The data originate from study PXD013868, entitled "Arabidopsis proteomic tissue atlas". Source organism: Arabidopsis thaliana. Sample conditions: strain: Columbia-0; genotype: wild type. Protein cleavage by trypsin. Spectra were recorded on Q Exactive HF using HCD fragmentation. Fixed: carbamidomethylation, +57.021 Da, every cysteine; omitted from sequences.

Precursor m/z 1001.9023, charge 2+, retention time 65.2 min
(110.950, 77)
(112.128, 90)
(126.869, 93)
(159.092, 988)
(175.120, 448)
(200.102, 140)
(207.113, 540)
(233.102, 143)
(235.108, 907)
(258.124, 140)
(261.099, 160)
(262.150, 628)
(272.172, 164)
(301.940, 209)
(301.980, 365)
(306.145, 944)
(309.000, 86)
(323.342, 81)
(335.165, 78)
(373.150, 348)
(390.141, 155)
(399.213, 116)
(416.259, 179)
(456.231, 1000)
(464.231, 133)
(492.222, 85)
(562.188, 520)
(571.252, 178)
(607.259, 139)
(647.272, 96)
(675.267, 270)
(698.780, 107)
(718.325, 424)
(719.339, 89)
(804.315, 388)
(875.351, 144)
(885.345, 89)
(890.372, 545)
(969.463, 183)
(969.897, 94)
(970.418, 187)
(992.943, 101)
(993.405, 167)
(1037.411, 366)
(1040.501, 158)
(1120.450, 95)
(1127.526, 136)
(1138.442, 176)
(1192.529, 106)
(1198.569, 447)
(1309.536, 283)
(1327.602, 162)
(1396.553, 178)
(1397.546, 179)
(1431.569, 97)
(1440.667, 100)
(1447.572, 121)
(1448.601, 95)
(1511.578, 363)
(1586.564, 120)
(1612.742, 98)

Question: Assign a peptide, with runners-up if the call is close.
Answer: {"SFAWDSGNTM(+15.99)GDFDGHSR": "99%"}

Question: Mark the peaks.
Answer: 175.120 y1, 262.150 y2, 399.213 y3, 456.231 y4, 571.252 y5, 718.325 y6, 890.372 y8, 1037.411 y9, 1138.442 y10, 1309.536 y12, 1396.553 y13, 698.780 y13++, 1511.578 y14, 235.108 b2, 306.145 b3, 492.222 b4, 607.259 b5, 1120.450 y10-H2O, 1447.572 y14-CH4SO, 1586.564 b15-H2O, 207.113 a2, 464.231 a4, 969.897 parent-CH4SO++, 993.405 parent-NH3++, 258.124 internal AW, 373.150 internal AWD, 159.092 immonium W, 1397.546 y13 M+1

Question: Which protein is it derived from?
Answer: Actin-interacting protein 1-1 (AIP1-1, Q9ZU34), residues 129 to 146; the same sequence is also encoded elsewhere (other genes: 4).

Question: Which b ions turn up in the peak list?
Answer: b2, b3, b4 and b5.